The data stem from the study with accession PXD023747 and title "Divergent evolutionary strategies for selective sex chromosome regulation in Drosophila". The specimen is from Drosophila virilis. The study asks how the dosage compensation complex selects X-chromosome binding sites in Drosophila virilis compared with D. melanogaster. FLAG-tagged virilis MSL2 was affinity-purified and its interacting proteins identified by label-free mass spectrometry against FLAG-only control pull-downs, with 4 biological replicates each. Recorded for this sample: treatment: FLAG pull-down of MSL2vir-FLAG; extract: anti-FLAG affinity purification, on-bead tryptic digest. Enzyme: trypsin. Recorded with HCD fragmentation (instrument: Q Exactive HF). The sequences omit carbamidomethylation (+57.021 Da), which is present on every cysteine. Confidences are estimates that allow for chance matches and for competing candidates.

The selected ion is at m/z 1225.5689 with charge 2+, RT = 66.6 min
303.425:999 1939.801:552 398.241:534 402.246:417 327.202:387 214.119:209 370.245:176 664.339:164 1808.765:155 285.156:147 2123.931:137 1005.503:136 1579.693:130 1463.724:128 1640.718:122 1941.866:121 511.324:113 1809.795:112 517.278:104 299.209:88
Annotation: 402.25 [y3] | 517.28 [y4] | 664.34 [y5] | 1005.50 [y8] | 1808.77 [y15] | 1939.80 [y16] | 2123.93 [y18] | 214.12 [b3] | 327.20 [b4] | 398.24 [b5] | 511.32 [b6] | 299.21 [a4] | 370.25 [a5]
Candidate sequences:
#1 AAALAIMDDDNSQENNLFDNIR - probable, 90%
Molecular formula: C101H160N30O39S
Monoisotopic mass: 2449.1180 Da
Precursor error: +2.2 ppm
Intensity explained: 64%
Protein: Uncharacterized protein, isoform A (Dvir\GJ20678, B4LKV8)
Protein positions: 1177-1198
Observed mass: 2449.123 Da
Order not fixed by the main ion series: D8-E14, N15-L17, N20-R22